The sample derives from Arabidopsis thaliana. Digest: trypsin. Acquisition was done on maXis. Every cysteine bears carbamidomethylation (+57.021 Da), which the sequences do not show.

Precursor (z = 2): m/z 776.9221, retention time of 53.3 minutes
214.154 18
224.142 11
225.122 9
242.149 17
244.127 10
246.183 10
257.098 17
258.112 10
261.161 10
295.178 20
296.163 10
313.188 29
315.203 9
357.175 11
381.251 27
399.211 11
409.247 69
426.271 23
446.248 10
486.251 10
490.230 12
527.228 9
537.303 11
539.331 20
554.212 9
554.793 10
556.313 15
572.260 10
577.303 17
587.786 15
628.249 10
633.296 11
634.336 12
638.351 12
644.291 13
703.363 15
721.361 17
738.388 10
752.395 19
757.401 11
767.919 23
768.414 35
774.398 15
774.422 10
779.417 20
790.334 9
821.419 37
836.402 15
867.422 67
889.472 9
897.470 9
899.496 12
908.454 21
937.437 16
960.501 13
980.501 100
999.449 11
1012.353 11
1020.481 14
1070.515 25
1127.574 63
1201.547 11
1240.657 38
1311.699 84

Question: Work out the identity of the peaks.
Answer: 214.154: a2 | 224.142: b2-H2O | 225.122: b2-NH3 | 242.149: b2 | 246.183: y2 | 261.161: internal LF | 295.178: b3-H2O | 296.163: b3-NH3 | 313.188: b3 | 409.247: y3 | 426.271: b4 | 490.230: internal FLDN | 537.303: y4 | 556.313: b5-NH3 | 638.351: y5 | 752.395: y6 | 767.919: precursor-H2O^2 | 768.414: precursor-NH3^2 | 867.422: y7 | 980.501: y8 | 1127.574: y9 | 1240.657: y10 | 1311.699: y11

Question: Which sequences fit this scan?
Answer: {"QIALFLDNTQYVK": 0.99}

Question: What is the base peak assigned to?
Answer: The peak at m/z 980.501 is the ion y8, which here means the last 8 residues (LDNTQYVK), charge 1+.